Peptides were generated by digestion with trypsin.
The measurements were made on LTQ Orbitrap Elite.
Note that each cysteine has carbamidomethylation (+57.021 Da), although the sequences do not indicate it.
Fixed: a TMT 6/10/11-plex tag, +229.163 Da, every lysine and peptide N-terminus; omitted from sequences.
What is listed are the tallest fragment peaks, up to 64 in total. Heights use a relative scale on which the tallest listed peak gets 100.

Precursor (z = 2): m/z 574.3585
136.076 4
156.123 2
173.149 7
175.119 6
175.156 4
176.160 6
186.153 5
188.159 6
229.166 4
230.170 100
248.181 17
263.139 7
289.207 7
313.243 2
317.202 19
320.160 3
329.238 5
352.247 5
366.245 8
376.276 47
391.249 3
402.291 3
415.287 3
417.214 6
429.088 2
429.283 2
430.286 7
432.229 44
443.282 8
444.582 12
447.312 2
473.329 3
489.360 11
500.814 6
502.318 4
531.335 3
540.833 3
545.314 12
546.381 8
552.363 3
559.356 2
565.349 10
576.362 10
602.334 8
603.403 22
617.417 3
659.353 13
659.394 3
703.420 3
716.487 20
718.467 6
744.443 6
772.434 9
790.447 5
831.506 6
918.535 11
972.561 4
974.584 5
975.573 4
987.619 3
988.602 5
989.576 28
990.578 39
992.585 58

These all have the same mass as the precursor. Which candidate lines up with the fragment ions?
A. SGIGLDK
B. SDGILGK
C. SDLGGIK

SDLGGIK, choice C. For the b and y ions, the match counts are 4 for A, 8 for B and 12 for C.

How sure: 99%
Marked peaks:
ion	m/z
whole tag	230.17
a1	289.21
b1	317.20
y1	376.28
b2	432.23
y2	489.36
b3	545.31
y3	546.38
precursor-H2O^2+	565.35
b4	602.33
y4	603.40
b5	659.35
y5	716.49
a6	744.44
b6	772.43
y6	831.51